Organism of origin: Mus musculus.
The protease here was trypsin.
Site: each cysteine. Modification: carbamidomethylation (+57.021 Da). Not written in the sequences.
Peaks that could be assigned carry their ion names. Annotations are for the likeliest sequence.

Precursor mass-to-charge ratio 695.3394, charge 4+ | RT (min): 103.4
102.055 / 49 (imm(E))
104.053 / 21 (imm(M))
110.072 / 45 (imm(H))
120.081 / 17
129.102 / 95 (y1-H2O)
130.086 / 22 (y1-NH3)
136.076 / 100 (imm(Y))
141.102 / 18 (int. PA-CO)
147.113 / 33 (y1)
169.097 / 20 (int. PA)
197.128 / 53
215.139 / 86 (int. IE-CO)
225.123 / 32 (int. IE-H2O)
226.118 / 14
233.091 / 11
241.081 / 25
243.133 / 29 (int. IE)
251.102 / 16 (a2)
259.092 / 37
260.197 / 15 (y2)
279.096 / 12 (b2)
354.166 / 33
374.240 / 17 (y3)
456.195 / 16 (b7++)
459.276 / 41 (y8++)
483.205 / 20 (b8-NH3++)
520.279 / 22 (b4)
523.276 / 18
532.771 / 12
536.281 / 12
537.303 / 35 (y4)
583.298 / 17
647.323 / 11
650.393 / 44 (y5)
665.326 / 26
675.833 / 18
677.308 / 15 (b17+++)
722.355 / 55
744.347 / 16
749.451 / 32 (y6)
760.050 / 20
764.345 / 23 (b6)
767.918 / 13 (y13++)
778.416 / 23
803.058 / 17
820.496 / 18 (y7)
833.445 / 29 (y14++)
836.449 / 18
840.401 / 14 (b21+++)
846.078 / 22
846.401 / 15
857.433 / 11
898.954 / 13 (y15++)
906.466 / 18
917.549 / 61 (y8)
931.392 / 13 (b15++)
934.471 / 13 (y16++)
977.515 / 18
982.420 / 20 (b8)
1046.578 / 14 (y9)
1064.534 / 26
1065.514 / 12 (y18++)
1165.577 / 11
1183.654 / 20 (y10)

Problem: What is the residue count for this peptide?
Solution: It has 23 residues.

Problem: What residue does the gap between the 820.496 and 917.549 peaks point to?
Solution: It works out to 97.053, which fits proline (P) (residue mass 97.053).

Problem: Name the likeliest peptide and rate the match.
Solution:
#1 YDKIEDM(ox)AMMTHLHEPAVLYNLK | 99%

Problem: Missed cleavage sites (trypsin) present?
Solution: 1 missed, following K3.

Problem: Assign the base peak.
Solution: Peak at m/z 136.076, assigned imm(Y): the immonium ion of tyrosine.

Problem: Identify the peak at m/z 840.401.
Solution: mz=840.401; ion=b21+++; description=the first 21 residues (YDKIEDMAMMTHLHEPAVLYN), charge 3+

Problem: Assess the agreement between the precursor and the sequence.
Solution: With a calculated m/z of 695.3379, the error comes to +2.1 ppm.